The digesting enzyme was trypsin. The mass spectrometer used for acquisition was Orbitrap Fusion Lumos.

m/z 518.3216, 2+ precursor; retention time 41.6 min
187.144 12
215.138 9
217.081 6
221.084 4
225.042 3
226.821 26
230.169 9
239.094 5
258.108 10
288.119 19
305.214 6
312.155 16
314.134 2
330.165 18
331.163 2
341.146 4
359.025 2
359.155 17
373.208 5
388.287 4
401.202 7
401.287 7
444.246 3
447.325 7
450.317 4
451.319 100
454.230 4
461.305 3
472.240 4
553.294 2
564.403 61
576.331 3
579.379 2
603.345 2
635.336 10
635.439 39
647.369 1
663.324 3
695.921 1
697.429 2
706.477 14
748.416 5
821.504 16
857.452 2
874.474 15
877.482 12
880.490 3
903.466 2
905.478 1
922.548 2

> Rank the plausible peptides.
LTDAAIK(tmtpro) [99%]

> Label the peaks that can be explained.
451.319  y1
564.403  y2
635.439  y3
288.119  internal TDA
330.165  b3
359.155  internal TDAA
821.504  y5
312.155  b3-H2O
706.477  y4
187.144  a2
258.108  internal DAA
215.138  b2
401.202  b4
217.081  internal TD
305.214  cleaved tag
373.208  a4
472.240  b5
454.230  b5-H2O
444.246  a5
922.548  y6

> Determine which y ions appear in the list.
y1, y2, y3, y4, y5 and y6.

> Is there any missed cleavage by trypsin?
No.

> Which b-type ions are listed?
b2, b3, b4 and b5.